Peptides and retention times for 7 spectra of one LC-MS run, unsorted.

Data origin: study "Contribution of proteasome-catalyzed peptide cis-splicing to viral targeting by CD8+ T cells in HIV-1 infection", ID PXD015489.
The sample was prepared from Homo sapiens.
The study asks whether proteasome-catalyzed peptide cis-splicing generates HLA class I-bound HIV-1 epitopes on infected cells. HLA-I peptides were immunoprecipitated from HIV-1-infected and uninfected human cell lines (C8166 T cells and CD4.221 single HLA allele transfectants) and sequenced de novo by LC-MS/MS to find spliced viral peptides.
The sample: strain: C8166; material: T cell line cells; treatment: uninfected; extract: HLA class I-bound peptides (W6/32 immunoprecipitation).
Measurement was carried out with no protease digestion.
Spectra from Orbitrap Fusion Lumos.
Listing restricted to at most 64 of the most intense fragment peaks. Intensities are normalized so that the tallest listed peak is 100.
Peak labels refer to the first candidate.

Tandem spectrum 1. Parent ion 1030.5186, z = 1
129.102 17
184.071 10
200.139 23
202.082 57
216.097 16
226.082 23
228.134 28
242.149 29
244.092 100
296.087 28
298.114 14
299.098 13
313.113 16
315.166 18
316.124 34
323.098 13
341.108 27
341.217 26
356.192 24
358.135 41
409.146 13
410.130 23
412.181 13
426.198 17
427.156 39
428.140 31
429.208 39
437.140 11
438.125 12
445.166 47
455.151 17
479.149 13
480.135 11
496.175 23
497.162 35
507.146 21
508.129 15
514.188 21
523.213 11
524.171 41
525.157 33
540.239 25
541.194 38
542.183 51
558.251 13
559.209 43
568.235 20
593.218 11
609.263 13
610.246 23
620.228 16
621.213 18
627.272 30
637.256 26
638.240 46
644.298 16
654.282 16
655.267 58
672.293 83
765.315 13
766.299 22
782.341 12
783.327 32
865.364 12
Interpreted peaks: 244.092 [b2+]; 358.135 [b3+]; 445.166 [b4+]; 559.209 [b5+]; 672.293 [b6+]; 341.217 [y3-H2O+]; 427.156 [b4-H2O+]; 428.140 [b4-NH3+]; 541.194 [b5-H2O+]; 542.183 [b5-NH3+]; 654.282 [b6-H2O+]; 655.267 [b6-NH3+]; 782.341 [b7-H2O+]; 783.327 [b7-NH3+]; 216.097 [a2+]; 644.298 [a6+]; 298.114 [int NSN-H2O]; 315.166 [int SNI]; 316.124 [int NSN]; 356.192 [int NIQ]; 429.208 [int NSNI]
ID: NENSNIQVL, firm, 99%
tR = 50.2 min

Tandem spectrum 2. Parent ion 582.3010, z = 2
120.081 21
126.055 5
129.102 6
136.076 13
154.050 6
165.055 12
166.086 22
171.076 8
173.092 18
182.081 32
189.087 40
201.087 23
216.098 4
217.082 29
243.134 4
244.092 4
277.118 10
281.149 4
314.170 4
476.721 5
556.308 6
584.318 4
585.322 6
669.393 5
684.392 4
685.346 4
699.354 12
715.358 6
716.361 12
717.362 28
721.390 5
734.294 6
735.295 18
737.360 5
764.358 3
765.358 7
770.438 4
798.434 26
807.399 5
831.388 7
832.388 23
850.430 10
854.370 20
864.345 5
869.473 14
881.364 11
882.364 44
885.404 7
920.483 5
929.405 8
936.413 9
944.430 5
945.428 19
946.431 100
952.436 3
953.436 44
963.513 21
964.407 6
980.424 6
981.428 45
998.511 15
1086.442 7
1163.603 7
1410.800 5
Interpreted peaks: 166.086 [y1+]; 721.390 [y6+]; 850.430 [y7+]; 963.513 [y8+]; 201.087 [b2+]; 314.170 [b3+]; 684.392 [b6+]; 798.434 [b7+]; 869.473 [b8+]; 998.511 [b9+]; 277.118 [y2-H2O+]; 173.092 [a2+]; 770.438 [a7+]; 120.081 [imm. F]
ID: AELEKINAEF, firm, 99%
tR = 50.3 min

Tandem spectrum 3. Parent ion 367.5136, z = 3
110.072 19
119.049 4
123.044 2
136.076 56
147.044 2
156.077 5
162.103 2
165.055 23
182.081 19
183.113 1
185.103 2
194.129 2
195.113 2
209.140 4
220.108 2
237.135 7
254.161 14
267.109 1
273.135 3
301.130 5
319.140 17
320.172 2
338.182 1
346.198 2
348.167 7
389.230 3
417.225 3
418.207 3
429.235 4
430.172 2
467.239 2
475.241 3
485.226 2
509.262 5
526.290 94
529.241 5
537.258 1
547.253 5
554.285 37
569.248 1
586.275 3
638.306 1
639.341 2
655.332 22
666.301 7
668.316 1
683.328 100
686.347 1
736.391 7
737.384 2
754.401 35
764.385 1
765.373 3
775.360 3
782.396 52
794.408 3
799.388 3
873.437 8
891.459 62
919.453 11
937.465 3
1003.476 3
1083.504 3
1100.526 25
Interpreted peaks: 182.081 [y1+]; 319.140 [y2+]; 418.207 [y3+]; 547.253 [y4+]; 1003.476 [y7+]; 254.161 [b2+]; 417.225 [b3+]; 554.285 [b4+]; 683.328 [b5+]; 782.396 [b6+]; 919.453 [b7+]; 301.130 [y2-H2O+]; 529.241 [y4-H2O+]; 237.135 [b2-NH3+]; 537.258 [b4-NH3+]; 666.301 [b5-NH3+]; 764.385 [b6-H2O+]; 765.373 [b6-NH3+]; 389.230 [a3+]; 526.290 [a4+]; 655.332 [a5+]; 754.401 [a6+]; 891.459 [a7+]; 1100.526 [p+]; 267.109 [int HE]; 320.172 [int RY]; 430.172 [int YHE]; 586.275 [int RYHE]; 110.072 [imm. H]; 136.076 [imm. Y]
ID: PRYHEVHY, firm, 99%
tR = 24.8 min

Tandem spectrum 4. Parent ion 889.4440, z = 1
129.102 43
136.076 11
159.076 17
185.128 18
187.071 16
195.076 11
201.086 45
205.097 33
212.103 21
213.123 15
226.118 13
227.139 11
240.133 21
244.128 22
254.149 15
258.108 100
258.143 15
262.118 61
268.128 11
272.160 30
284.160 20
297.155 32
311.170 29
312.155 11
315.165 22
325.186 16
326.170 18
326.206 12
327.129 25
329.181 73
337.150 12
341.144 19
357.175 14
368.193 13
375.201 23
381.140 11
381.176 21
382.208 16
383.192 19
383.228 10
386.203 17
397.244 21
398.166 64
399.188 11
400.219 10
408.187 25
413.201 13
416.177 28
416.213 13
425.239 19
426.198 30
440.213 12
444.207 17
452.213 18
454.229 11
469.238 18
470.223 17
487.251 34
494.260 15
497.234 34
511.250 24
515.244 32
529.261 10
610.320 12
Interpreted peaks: 205.097 [y1+]; 262.118 [y2+]; 375.201 [y3+]; 201.086 [b2+]; 258.108 [b3+]; 357.175 [b4+]; 444.207 [b5+]; 515.244 [b6+]; 426.198 [b5-H2O+]; 497.234 [b6-H2O+]; 610.320 [b7-H2O+]; 329.181 [a4+]; 416.213 [a5+]; 487.251 [a6+]; 226.118 [int GVS-H2O]; 240.133 [int VSA-H2O]; 244.128 [int GVS]; 254.149 [int SAL-H2O]; 258.143 [int VSA]; 272.160 [int SAL]; 315.165 [int GVSA]
ID: AEGVSALGW, firm, 99%
tR = 67.4 min

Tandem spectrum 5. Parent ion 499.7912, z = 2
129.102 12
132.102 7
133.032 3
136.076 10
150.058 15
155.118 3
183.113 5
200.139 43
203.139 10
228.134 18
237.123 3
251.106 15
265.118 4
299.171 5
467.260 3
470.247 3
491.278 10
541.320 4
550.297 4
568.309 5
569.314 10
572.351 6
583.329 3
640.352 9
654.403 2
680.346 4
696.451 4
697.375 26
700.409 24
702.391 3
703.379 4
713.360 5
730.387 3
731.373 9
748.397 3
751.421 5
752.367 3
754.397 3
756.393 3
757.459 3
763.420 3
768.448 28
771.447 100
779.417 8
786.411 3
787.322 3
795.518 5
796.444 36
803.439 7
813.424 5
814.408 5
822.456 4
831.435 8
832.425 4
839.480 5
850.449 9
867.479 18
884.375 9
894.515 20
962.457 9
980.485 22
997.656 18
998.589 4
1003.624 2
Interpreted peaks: 132.102 [y1+]; 203.139 [y2+]; 572.351 [y5+]; 700.409 [y6+]; 771.447 [y7+]; 228.134 [b2+]; 299.171 [b3+]; 583.329 [b5+]; 697.375 [b6+]; 796.444 [b7+]; 867.479 [b8+]; 680.346 [b6-NH3+]; 779.417 [b7-NH3+]; 850.449 [b8-NH3+]; 200.139 [a2+]; 768.448 [a7+]; 839.480 [a8+]; 491.278 [p-NH3++]; 470.247 [int AQRN]
ID: NLAQRNVAL, firm, 99%
tR = 35.2 min

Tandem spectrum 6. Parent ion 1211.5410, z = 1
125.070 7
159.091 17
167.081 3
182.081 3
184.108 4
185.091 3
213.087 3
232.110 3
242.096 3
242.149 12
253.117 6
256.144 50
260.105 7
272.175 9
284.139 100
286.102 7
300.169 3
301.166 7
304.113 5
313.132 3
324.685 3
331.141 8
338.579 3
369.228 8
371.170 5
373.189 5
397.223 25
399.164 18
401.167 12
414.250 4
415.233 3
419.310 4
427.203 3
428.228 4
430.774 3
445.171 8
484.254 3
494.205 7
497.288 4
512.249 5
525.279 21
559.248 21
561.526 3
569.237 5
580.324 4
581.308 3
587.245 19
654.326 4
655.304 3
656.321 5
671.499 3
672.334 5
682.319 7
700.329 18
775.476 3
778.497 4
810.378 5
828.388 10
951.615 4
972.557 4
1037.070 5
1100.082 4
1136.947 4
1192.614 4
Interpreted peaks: 182.081 [y1+]; 253.117 [y2+]; 304.113 [b3+]; 401.167 [b4+]; 587.245 [b5+]; 700.329 [b6+]; 828.388 [b7+]; 494.205 [y4-H2O+]; 569.237 [b5-H2O+]; 682.319 [b6-H2O+]; 810.378 [b7-H2O+]; 559.248 [a5+]; 672.334 [a6+]; 159.091 [imm. W]
ID: STDPWIQMAY, firm, 99%
tR = 77.1 min

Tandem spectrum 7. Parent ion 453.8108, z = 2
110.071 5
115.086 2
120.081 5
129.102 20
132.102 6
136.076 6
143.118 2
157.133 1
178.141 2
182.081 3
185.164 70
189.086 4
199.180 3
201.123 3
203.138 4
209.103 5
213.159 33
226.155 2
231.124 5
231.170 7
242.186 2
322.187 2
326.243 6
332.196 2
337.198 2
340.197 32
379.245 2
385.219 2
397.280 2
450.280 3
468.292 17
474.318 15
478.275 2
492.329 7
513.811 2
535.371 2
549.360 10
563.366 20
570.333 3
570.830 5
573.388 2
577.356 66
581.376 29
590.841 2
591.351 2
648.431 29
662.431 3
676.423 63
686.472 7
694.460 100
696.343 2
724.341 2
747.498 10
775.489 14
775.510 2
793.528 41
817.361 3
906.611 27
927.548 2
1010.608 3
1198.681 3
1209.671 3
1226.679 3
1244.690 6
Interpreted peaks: 132.102 [y1+]; 203.138 [y2+]; 340.197 [y3+]; 468.292 [y4+]; 581.376 [y5+]; 694.460 [y6+]; 793.528 [y7+]; 213.159 [b2+]; 326.243 [b3+]; 775.510 [b7+]; 322.187 [y3-H2O+]; 450.280 [y4-H2O+]; 686.472 [b6-H2O+]; 185.164 [a2+]; 906.611 [p+]; 209.103 [int HA]; 242.186 [int LK]; 337.198 [int KHA]; 379.245 [int LKH]; 492.329 [int LLKH]; 110.071 [imm. H]
ID: LVLLKHAL, firm, 99%
tR = 40.5 min